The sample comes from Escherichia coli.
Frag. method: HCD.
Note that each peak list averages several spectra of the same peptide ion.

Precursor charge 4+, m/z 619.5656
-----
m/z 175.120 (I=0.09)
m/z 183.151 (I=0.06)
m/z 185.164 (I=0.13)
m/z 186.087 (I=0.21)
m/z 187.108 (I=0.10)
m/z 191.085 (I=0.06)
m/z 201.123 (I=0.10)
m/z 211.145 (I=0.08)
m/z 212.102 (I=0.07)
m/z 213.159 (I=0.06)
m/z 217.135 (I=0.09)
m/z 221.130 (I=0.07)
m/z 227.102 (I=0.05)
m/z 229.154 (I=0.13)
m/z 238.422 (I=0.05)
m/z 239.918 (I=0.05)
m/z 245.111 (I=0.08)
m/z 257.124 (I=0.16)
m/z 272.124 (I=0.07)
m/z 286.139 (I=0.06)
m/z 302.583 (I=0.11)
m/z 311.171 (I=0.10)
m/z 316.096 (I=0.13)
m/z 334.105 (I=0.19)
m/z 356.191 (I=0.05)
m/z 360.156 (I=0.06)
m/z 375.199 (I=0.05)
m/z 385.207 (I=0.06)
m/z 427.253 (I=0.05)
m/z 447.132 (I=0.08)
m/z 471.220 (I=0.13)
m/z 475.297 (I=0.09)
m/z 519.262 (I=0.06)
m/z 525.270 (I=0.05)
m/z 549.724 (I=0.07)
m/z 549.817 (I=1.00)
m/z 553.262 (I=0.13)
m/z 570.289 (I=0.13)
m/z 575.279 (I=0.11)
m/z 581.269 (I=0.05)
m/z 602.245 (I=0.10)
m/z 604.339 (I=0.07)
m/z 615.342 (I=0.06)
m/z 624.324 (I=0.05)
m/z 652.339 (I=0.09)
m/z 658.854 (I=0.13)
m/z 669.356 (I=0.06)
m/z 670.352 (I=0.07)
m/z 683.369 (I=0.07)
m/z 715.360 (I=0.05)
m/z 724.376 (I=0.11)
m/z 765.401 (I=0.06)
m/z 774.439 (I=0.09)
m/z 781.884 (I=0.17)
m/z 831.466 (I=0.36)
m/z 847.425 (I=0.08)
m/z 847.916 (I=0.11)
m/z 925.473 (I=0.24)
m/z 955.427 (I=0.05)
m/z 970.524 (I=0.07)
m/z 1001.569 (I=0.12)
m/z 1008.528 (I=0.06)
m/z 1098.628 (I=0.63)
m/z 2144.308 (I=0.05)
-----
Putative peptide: ANAVDVVLMDMSMPGIGGLEATRK (firm, 99%)
Monoisotopic mass: 2474.2331 Da | Share of listed intensity explained: 62% | Residues whose order the peaks leave open: A1-N2, L8-M9, G15-I16, G18-L19, A21-K24
Peak annotations: 185.16 int(VL-CO), 186.09 b(2), 213.16 int(VL), 257.12 b(3), 286.14 int(AVD), 316.10 int(DMS-H2O), 334.11 int(DMS), 356.19 b(4), 360.16 int(LMD), 385.21 int(AVDV), 427.25 int(DVVL), 471.22 b(5), 475.30 y(4), 549.82 y(11)²⁺, 553.26 b(6)-NH3, 570.29 b(6), 604.34 y(5), 615.34 y(12)²⁺, 652.34 b(7)-NH3, 658.85 y(13)²⁺, 669.36 b(7), 715.36 y(14)-H2O²⁺, 724.38 y(14)²⁺, 765.40 b(8)-NH3, 774.44 y(7), 781.88 y(15)²⁺, 831.47 y(8), 1001.57 y(10), 1098.63 y(11)